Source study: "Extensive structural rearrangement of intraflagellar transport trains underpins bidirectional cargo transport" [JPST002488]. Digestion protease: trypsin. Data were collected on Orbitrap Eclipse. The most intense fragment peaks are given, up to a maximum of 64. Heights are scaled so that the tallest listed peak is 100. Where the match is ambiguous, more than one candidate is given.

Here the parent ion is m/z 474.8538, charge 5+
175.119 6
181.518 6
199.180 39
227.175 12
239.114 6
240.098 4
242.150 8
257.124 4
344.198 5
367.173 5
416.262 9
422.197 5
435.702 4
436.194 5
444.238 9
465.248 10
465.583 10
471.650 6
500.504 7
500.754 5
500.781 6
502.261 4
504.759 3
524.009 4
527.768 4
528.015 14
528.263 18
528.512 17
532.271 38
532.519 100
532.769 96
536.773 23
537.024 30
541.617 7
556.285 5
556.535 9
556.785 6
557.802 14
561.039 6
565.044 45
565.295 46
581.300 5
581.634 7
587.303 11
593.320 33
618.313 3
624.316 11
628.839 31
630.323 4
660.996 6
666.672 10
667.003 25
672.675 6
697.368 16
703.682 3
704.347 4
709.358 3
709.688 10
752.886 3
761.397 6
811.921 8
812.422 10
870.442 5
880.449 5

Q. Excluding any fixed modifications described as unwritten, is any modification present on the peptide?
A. Negative.

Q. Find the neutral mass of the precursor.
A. 2369.233 Da, the result of (m/z minus 1.00728) times 5.

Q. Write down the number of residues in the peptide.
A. Peptide length = 20 residues.

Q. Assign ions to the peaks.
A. 175.12 y1; 416.26 y3; 344.20 y5 2+; 444.24 y7 2+; 500.78 y8 2+; 697.37 y12 2+; 465.25 y12 3+; 761.40 y13 2+; 811.92 y14 2+; 541.62 y14 3+; 880.45 y15 2+; 587.30 y15 3+; 672.68 y17 3+; 227.18 b2; 870.44 y7-NH3; 752.89 y13-NH3 2+; 199.18 a2; 257.12 AAN internal; 367.17 QHT internal; 465.58 y12 3+ iso1; 812.42 y14 2+ iso1

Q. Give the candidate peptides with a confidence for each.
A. LLQQQHTQHAANIAERDQLR [99%]

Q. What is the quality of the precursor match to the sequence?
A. The calculated value is m/z 474.8535, and the resulting error is +0.6 ppm.

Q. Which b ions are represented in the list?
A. b2.

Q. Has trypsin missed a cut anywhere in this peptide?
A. 1, C-terminal to R16.